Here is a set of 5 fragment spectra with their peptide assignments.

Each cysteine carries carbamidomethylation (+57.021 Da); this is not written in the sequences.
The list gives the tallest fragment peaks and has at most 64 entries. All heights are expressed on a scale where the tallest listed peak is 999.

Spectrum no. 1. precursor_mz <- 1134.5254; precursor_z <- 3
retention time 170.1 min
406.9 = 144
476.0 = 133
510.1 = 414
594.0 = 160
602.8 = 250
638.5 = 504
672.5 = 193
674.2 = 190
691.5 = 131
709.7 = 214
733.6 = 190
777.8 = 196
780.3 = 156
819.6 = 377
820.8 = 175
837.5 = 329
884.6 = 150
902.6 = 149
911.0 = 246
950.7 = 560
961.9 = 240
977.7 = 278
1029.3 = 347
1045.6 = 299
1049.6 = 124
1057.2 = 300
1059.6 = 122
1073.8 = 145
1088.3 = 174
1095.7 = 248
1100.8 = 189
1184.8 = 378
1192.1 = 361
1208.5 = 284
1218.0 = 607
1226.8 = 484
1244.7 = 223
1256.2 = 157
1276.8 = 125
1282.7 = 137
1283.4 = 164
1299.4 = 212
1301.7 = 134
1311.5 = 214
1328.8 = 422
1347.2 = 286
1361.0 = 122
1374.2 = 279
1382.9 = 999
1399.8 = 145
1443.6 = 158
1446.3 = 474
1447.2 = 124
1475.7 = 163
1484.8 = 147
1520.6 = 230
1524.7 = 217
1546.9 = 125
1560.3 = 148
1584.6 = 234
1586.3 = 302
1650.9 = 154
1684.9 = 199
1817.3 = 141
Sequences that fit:
1. SPLTICFPEYTGSNTYEDAAAYIQAQFESK [90%]
Mods: only the fixed ones
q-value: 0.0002
Protein: Guanine nucleotide-binding protein G(o) subunit alpha (GNAO1, P08239)
Neutral mass: 3400.554 Da
Annotated peaks:
406.9 = 144 [?]
476.0 = 133 [y8++]
510.1 = 414 [y4]
594.0 = 160 [?]
602.8 = 250 [?]
638.5 = 504 [y5]
672.5 = 193 [b6]
674.2 = 190 [?]
691.5 = 131 [y6-H2O]
709.7 = 214 [y6]
733.6 = 190 [?]
777.8 = 196 [?]
780.3 = 156 [?]
819.6 = 377 [b7]
820.8 = 175 [?]
837.5 = 329 [y7]
884.6 = 150 [?]
902.6 = 149 [?]
911.0 = 246 [?]
950.7 = 560 [y8]
961.9 = 240 [?]
977.7 = 278 [?]
1029.3 = 347 [?]
1045.6 = 299 [b9]
1049.6 = 124 [?]
1057.2 = 300 [?]
1059.6 = 122 [?]
1073.8 = 145 [?]
1088.3 = 174 [?]
1095.7 = 248 [y9-H2O]
1100.8 = 189 [b20-H2O++]
1184.8 = 378 [y10]
1192.1 = 361 [?]
1208.5 = 284 [b10]
1218.0 = 607 [b22-H2O++]
1226.8 = 484 [b22++]
1244.7 = 223 [?]
1256.2 = 157 [?]
1276.8 = 125 [?]
1282.7 = 137 [?]
1283.4 = 164 [b23++ or y23-H2O++]
1299.4 = 212 [?]
1301.7 = 134 [?]
1311.5 = 214 [?]
1328.8 = 422 [?]
1347.2 = 286 [b24++]
1361.0 = 122 [?]
1374.2 = 279 [?]
1382.9 = 999 [b25++]
1399.8 = 145 [?]
1443.6 = 158 [?]
1446.3 = 474 [?]
1447.2 = 124 [?]
1475.7 = 163 [?]
1484.8 = 147 [?]
1520.6 = 230 [b27++]
1524.7 = 217 [?]
1546.9 = 125 [?]
1560.3 = 148 [?]
1584.6 = 234 [?]
1586.3 = 302 [?]
1650.9 = 154 [b15-H2O]
1684.9 = 199 [?]
1817.3 = 141 [?]

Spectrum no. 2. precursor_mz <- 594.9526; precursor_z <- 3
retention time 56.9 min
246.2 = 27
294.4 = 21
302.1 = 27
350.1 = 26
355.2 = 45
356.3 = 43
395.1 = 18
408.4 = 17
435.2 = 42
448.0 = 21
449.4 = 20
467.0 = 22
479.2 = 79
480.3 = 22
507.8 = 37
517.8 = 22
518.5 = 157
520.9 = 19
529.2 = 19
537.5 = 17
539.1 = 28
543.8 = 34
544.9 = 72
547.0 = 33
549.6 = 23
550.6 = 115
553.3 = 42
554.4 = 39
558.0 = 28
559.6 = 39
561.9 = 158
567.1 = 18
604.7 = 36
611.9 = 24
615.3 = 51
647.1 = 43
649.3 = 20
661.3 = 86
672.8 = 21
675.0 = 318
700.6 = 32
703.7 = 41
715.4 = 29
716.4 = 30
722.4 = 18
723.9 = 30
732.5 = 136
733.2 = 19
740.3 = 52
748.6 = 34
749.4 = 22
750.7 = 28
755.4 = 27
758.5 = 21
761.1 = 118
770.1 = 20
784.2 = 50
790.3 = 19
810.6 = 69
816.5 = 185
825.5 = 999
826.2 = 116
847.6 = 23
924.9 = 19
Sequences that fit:
1. VVVHKETEISPEDGED [90%]
Mods: none
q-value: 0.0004
Protein: Protein 4.1 (EPB41L3, E1B7S3)
Neutral mass: 1781.836 Da
Annotated peaks:
246.2 = 27 [?]
294.4 = 21 [?]
302.1 = 27 [?]
350.1 = 26 [?]
355.2 = 45 [?]
356.3 = 43 [?]
395.1 = 18 [?]
408.4 = 17 [?]
435.2 = 42 [?]
448.0 = 21 [?]
449.4 = 20 [?]
467.0 = 22 [?]
479.2 = 79 [?]
480.3 = 22 [?]
507.8 = 37 [?]
517.8 = 22 [?]
518.5 = 157 [b9++]
520.9 = 19 [?]
529.2 = 19 [?]
537.5 = 17 [?]
539.1 = 28 [?]
543.8 = 34 [?]
544.9 = 72 [?]
547.0 = 33 [?]
549.6 = 23 [?]
550.6 = 115 [?]
553.3 = 42 [?]
554.4 = 39 [?]
558.0 = 28 [?]
559.6 = 39 [?]
561.9 = 158 [b10++]
567.1 = 18 [?]
604.7 = 36 [?]
611.9 = 24 [?]
615.3 = 51 [?]
647.1 = 43 [?]
649.3 = 20 [?]
661.3 = 86 [y6]
672.8 = 21 [?]
675.0 = 318 [y12++ or b12++]
700.6 = 32 [?]
703.7 = 41 [?]
715.4 = 29 [?]
716.4 = 30 [?]
722.4 = 18 [?]
723.9 = 30 [?]
732.5 = 136 [b13++]
733.2 = 19 [?]
740.3 = 52 [?]
748.6 = 34 [?]
749.4 = 22 [?]
750.7 = 28 [?]
755.4 = 27 [?]
758.5 = 21 [?]
761.1 = 118 [b14++]
770.1 = 20 [?]
784.2 = 50 [?]
790.3 = 19 [?]
810.6 = 69 [?]
816.5 = 185 [b15-H2O++]
825.5 = 999 [b15++]
826.2 = 116 [?]
847.6 = 23 [?]
924.9 = 19 [?]

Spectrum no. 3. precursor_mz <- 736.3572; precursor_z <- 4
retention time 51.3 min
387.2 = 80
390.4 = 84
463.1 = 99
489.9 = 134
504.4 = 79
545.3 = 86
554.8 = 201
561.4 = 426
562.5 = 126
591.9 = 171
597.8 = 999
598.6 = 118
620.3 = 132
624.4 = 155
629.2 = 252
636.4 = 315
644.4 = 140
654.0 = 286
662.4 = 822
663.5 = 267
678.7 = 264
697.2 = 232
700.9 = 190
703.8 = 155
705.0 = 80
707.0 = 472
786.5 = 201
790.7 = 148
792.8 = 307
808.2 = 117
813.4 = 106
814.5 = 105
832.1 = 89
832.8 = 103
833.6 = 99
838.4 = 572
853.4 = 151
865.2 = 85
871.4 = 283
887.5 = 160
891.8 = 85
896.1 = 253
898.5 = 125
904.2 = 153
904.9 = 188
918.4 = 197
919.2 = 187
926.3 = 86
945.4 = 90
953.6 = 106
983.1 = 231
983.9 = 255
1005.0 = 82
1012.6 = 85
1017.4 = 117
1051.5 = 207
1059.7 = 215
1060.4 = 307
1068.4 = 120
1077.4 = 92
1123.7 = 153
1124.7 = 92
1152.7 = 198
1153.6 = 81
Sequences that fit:
1. TMVVHEKPDDLGRGGNEESTKTGNAGSR [99%]
Mods: none
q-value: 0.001
Neutral mass: 2941.400 Da
Annotated peaks:
387.2 = 80 [?]
390.4 = 84 [y4]
463.1 = 99 [?]
489.9 = 134 [?]
504.4 = 79 [y5]
545.3 = 86 [?]
554.8 = 201 [?]
561.4 = 426 [y6]
562.5 = 126 [y6 isotope]
591.9 = 171 [?]
597.8 = 999 [y18+++]
598.6 = 118 [?]
620.3 = 132 [?]
624.4 = 155 [?]
629.2 = 252 [?]
636.4 = 315 [y19+++]
644.4 = 140 [y7-H2O]
654.0 = 286 [?]
662.4 = 822 [y7]
663.5 = 267 [y7 isotope]
678.7 = 264 [?]
697.2 = 232 [?]
700.9 = 190 [?]
703.8 = 155 [?]
705.0 = 80 [?]
707.0 = 472 [y21+++]
786.5 = 201 [?]
790.7 = 148 [y8]
792.8 = 307 [y23+++]
808.2 = 117 [?]
813.4 = 106 [?]
814.5 = 105 [?]
832.1 = 89 [?]
832.8 = 103 [?]
833.6 = 99 [?]
838.4 = 572 [y24+++]
853.4 = 151 [?]
865.2 = 85 [?]
871.4 = 283 [?]
887.5 = 160 [?]
891.8 = 85 [?]
896.1 = 253 [y18++]
898.5 = 125 [?]
904.2 = 153 [?]
904.9 = 188 [?]
918.4 = 197 [?]
919.2 = 187 [?]
926.3 = 86 [?]
945.4 = 90 [?]
953.6 = 106 [y19++]
983.1 = 231 [b18++]
983.9 = 255 [?]
1005.0 = 82 [?]
1012.6 = 85 [?]
1017.4 = 117 [?]
1051.5 = 207 [?]
1059.7 = 215 [y21++]
1060.4 = 307 [?]
1068.4 = 120 [?]
1077.4 = 92 [b20++]
1123.7 = 153 [y22++]
1124.7 = 92 [?]
1152.7 = 198 [b10]
1153.6 = 81 [b10 isotope]

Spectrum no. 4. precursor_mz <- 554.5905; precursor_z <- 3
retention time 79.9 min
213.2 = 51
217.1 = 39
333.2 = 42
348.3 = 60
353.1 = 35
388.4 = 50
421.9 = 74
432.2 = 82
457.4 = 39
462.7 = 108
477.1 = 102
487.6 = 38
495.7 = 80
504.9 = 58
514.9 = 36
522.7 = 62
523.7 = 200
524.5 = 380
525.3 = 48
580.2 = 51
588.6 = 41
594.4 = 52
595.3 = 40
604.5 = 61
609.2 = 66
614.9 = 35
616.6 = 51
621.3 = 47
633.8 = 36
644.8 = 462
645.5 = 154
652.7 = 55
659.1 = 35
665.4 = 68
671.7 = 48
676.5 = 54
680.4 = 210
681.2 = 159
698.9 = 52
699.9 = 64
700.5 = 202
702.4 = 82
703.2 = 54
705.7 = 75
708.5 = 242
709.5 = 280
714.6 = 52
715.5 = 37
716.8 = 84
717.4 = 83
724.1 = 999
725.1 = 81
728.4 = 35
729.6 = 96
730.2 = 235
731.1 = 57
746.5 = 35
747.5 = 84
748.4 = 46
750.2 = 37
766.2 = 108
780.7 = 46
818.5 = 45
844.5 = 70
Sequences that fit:
1. MIEEGHFAAEDVASR [99%]
Mods: none
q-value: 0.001
Protein: Spectrin alpha chain, erythrocytic 1 (SPTA1, F1MMQ8)
Neutral mass: 1660.750 Da
Annotated peaks:
213.2 = 51 [?]
217.1 = 39 [?]
333.2 = 42 [y3]
348.3 = 60 [?]
353.1 = 35 [?]
388.4 = 50 [?]
421.9 = 74 [?]
432.2 = 82 [y4]
457.4 = 39 [?]
462.7 = 108 [?]
477.1 = 102 [?]
487.6 = 38 [?]
495.7 = 80 [?]
504.9 = 58 [?]
514.9 = 36 [?]
522.7 = 62 [?]
523.7 = 200 [?]
524.5 = 380 [?]
525.3 = 48 [?]
580.2 = 51 [?]
588.6 = 41 [?]
594.4 = 52 [?]
595.3 = 40 [?]
604.5 = 61 [?]
609.2 = 66 [?]
614.9 = 35 [?]
616.6 = 51 [?]
621.3 = 47 [?]
633.8 = 36 [?]
644.8 = 462 [y12++]
645.5 = 154 [?]
652.7 = 55 [?]
659.1 = 35 [?]
665.4 = 68 [?]
671.7 = 48 [?]
676.5 = 54 [y6]
680.4 = 210 [?]
681.2 = 159 [?]
698.9 = 52 [?]
699.9 = 64 [?]
700.5 = 202 [?]
702.4 = 82 [?]
703.2 = 54 [?]
705.7 = 75 [?]
708.5 = 242 [?]
709.5 = 280 [y13++]
714.6 = 52 [?]
715.5 = 37 [?]
716.8 = 84 [?]
717.4 = 83 [?]
724.1 = 999 [?]
725.1 = 81 [?]
728.4 = 35 [?]
729.6 = 96 [?]
730.2 = 235 [?]
731.1 = 57 [?]
746.5 = 35 [?]
747.5 = 84 [y7]
748.4 = 46 [y7 isotope]
750.2 = 37 [?]
766.2 = 108 [y14++]
780.7 = 46 [?]
818.5 = 45 [y8]
844.5 = 70 [b7]

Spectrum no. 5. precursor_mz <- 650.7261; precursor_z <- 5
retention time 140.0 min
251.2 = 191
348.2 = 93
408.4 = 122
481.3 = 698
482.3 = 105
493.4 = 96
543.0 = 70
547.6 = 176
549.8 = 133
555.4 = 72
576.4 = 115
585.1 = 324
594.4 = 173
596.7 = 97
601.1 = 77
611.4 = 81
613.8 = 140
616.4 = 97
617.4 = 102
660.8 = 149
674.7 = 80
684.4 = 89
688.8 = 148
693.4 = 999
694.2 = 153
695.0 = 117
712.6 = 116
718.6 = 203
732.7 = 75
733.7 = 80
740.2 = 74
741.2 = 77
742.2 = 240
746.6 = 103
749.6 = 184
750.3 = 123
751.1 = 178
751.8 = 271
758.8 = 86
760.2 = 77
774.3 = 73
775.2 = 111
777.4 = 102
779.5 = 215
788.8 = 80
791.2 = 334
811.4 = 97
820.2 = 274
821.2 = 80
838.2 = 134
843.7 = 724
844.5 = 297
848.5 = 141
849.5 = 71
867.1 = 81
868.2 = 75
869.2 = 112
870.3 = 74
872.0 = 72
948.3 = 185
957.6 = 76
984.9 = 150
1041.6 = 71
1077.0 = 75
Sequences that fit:
1. HLDDLKGTFAALSELHCDKLHVDPENFK [99%]
Mods: only the fixed ones
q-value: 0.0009
Protein: Hemoglobin subunit beta (HBB, P02070)
Neutral mass: 3248.594 Da
Annotated peaks:
251.2 = 191 [b2]
348.2 = 93 [b3-H2O]
408.4 = 122 [y3]
481.3 = 698 [b4]
482.3 = 105 [b4 isotope]
493.4 = 96 [y8++]
543.0 = 70 [?]
547.6 = 176 [?]
549.8 = 133 [?]
555.4 = 72 [?]
576.4 = 115 [?]
585.1 = 324 [y14+++]
594.4 = 173 [b5]
596.7 = 97 [?]
601.1 = 77 [?]
611.4 = 81 [?]
613.8 = 140 [?]
616.4 = 97 [y5-H2O]
617.4 = 102 [y5-NH3]
660.8 = 149 [?]
674.7 = 80 [?]
684.4 = 89 [?]
688.8 = 148 [?]
693.4 = 999 [?]
694.2 = 153 [?]
695.0 = 117 [?]
712.6 = 116 [?]
718.6 = 203 [?]
732.7 = 75 [?]
733.7 = 80 [?]
740.2 = 74 [?]
741.2 = 77 [?]
742.2 = 240 [?]
746.6 = 103 [?]
749.6 = 184 [?]
750.3 = 123 [?]
751.1 = 178 [?]
751.8 = 271 [?]
758.8 = 86 [?]
760.2 = 77 [?]
774.3 = 73 [?]
775.2 = 111 [?]
777.4 = 102 [?]
779.5 = 215 [b7]
788.8 = 80 [?]
791.2 = 334 [y20+++]
811.4 = 97 [?]
820.2 = 274 [y13++]
821.2 = 80 [?]
838.2 = 134 [?]
843.7 = 724 [y22+++]
844.5 = 297 [?]
848.5 = 141 [y7]
849.5 = 71 [y7 isotope]
867.1 = 81 [?]
868.2 = 75 [?]
869.2 = 112 [?]
870.3 = 74 [?]
872.0 = 72 [?]
948.3 = 185 [?]
957.6 = 76 [?]
984.9 = 150 [y16++]
1041.6 = 71 [?]
1077.0 = 75 [?]

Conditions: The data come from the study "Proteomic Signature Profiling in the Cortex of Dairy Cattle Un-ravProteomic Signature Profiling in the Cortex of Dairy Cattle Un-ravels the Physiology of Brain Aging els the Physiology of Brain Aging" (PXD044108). Organism(s): Bos taurus. Label-free shotgun proteomics of brain cortex from adult and aged dairy cattle to find proteins that change with aging. Five adult and five aged animals were compared, each run in technical duplicate. The enzyme used for digestion was trypsin. Instrument used: LTQ Orbitrap. Fragmentation used: CID. Low-resolution MS/MS; allow 0.5 m/z on fragment masses.